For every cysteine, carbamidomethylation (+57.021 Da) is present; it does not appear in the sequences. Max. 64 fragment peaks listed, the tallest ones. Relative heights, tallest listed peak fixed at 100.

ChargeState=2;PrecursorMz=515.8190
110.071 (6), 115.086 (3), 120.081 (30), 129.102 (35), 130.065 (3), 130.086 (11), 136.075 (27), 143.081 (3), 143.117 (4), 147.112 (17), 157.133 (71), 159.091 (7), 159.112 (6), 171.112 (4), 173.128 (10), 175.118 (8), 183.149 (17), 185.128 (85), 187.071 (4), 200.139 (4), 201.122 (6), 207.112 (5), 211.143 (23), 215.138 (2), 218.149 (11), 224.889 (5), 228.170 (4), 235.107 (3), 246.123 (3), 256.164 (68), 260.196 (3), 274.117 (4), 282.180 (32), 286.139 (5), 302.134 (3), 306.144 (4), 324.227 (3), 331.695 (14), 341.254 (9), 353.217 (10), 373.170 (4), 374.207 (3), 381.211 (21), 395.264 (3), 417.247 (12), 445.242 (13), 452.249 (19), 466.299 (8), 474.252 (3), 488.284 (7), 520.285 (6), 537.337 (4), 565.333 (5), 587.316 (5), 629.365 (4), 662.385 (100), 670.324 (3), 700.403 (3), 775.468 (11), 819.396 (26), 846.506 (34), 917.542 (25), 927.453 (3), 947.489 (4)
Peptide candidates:
- IAALPLAYAK [99%]
Modified residues: none; Calculated mass: 1029.6223 Da; Mass error: +1.1 ppm; Order taken from the database: none
Fragment ions:
110.071 (6) "n/a", 115.086 (3) "int(AA-CO)", 120.081 (30) "n/a", 129.102 (35) "y1-H2O", 130.065 (3) "n/a", 130.086 (11) "y1-NH3", 136.075 (27) "imm(Y)", 143.081 (3) "int(AA)", 143.117 (4) "n/a", 147.112 (17) "y1", 157.133 (71) "a2", 159.091 (7) "n/a", 159.112 (6) "n/a", 171.112 (4) "n/a", 173.128 (10) "n/a", 175.118 (8) "n/a", 183.149 (17) "int(LP-CO)", 185.128 (85) "b2", 187.071 (4) "n/a", 200.139 (4) "y2-H2O", 201.122 (6) "y2-NH3", 207.112 (5) "int(AY-CO)", 211.143 (23) "int(LP)", 215.138 (2) "n/a", 218.149 (11) "y2", 224.889 (5) "n/a", 228.170 (4) "a3", 235.107 (3) "int(AY)", 246.123 (3) "n/a", 256.164 (68) "b3", 260.196 (3) "n/a", 274.117 (4) "n/a", 282.180 (32) "int(ALP)", 286.139 (5) "n/a", 302.134 (3) "n/a", 306.144 (4) "int(AYA)", 324.227 (3) "int(LPL)", 331.695 (14) "y6 2+", 341.254 (9) "n/a", 353.217 (10) "int(AALP)", 373.170 (4) "n/a", 374.207 (3) "n/a", 381.211 (21) "y3", 395.264 (3) "int(ALPL)", 417.247 (12) "n/a", 445.242 (13) "int(PLAY)", 452.249 (19) "y4", 466.299 (8) "b5", 474.252 (3) "n/a", 488.284 (7) "n/a", 520.285 (6) "n/a", 537.337 (4) "n/a", 565.333 (5) "y5", 587.316 (5) "n/a", 629.365 (4) "n/a", 662.385 (100) "y6", 670.324 (3) "n/a", 700.403 (3) "n/a", 775.468 (11) "y7", 819.396 (26) "n/a", 846.506 (34) "y8", 917.542 (25) "y9", 927.453 (3) "n/a", 947.489 (4) "n/a"

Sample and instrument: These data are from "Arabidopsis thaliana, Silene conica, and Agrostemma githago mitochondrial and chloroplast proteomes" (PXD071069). Conditions of this sample: organism: Arabidopsis thaliana; strain: Col-0; material: purified chloroplasts from rosette leaves; time: about 9 weeks after sowing; medium: potting mix, short day (10 h light); extract: PreOmics iST lysis, S-trap tryptic digest. The protease here was trypsin. MS instrument: Q Exactive HF | fragmentation: HCD.